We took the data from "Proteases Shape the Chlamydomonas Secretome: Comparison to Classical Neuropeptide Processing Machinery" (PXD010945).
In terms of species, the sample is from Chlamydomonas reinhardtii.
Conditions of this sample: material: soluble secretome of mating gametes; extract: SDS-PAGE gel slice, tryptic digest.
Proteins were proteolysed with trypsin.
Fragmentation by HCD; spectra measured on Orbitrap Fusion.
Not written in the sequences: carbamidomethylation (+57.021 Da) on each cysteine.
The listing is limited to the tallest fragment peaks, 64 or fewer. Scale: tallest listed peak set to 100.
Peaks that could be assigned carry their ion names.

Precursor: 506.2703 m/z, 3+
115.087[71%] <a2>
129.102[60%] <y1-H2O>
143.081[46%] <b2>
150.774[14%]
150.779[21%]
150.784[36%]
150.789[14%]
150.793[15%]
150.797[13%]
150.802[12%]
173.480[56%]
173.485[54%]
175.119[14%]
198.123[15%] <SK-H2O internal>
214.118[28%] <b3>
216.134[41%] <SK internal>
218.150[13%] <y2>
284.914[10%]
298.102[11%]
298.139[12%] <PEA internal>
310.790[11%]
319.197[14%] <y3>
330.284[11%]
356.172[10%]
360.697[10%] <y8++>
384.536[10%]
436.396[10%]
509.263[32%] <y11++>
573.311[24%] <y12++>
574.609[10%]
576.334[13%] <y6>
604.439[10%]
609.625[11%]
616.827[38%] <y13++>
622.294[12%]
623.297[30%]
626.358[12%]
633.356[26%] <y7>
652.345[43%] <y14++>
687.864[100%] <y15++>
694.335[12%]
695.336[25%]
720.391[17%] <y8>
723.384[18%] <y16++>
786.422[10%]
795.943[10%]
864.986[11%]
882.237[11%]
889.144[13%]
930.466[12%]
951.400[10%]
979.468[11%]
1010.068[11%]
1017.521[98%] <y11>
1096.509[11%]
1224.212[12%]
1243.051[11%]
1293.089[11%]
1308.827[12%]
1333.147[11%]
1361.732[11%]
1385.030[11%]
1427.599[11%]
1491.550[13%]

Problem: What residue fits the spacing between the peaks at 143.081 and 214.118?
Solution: The observed gap, 71.037, agrees with the residue mass of alanine (A), 71.037.

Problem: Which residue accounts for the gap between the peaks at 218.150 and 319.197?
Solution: They sit 101.047 apart, and that matches threonine (T) (residue mass 101.048).

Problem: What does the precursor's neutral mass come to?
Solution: A neutral mass of 1515.789 Da follows from (m/z − 1.00728) × 3.

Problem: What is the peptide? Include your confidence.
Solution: AAAASKPEASGGSLTAK - near certain